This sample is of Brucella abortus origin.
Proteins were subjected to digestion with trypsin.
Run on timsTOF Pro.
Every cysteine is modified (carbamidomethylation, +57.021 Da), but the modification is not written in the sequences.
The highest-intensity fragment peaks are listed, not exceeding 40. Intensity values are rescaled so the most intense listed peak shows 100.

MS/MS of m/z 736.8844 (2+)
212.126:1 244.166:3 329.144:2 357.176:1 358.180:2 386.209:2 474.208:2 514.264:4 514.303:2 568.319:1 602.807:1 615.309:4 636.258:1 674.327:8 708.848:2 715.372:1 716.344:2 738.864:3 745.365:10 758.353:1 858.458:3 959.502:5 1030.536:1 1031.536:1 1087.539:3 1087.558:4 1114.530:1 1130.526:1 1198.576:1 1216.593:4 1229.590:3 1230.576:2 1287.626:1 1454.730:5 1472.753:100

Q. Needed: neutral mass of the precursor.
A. Subtract 1.00728 from the m/z and multiply the result by 2: 1471.754 Da.

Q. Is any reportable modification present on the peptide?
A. No reportable modification.

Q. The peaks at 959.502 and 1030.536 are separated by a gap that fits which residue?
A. With a residue mass of 71.037, alanine (A) matches the gap of 71.034.

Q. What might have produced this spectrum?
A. GKAEGATLACGGGVPK
Match probability: 99%

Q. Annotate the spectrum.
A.
244.166: y2
329.144: internal AEGA
386.209: b4
514.264: b6
514.303: y6
615.309: b7
674.327: y7
745.365: y8
858.458: y9
959.502: y10
1030.536: y11
1031.536: y11 isotope
1087.558: y12
1130.526: b13
1198.576: y13-H2O
1216.593: y13
1229.590: b14
1287.626: y14
1472.753: p